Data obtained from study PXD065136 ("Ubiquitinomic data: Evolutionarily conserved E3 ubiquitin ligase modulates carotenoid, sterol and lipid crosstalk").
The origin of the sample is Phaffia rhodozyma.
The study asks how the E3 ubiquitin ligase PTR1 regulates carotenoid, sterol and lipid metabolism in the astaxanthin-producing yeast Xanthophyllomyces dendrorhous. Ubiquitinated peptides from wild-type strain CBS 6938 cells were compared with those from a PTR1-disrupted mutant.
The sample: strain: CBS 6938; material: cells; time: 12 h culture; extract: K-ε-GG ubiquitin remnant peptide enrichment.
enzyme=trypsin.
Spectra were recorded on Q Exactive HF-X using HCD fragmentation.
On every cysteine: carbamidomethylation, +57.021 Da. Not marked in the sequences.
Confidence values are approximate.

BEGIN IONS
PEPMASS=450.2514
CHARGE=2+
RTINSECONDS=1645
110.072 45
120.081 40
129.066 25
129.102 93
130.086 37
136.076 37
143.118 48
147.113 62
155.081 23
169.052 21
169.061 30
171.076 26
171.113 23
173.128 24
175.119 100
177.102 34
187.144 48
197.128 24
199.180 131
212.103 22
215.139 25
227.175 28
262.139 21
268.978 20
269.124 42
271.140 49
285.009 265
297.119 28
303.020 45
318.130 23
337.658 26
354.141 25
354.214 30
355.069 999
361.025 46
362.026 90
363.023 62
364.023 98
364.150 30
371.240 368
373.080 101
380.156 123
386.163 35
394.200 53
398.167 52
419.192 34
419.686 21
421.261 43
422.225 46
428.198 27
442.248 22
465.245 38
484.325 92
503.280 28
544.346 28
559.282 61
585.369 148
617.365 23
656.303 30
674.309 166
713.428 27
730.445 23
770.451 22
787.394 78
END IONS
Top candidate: EGGATIPVR - secure
Chemical formula: C38H66N12O13
Calculated monoisotopic mass: 898.4872 Da
Mass error: +1.1 ppm
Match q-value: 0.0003
From protein: S-adenosylmethionine synthase (A0A0F7SXZ6)
Order not shown by the fragments: G3-A4, P7-V8
What each peak is: 169.061 -> b_2-18, 175.119 -> y_1, 297.119 -> b_4-18, 354.214 -> y_3-17, 371.240 -> y_3, 398.167 -> b_5-18, 484.325 -> y_4, 585.369 -> y_5, 713.428 -> y_7, 770.451 -> y_8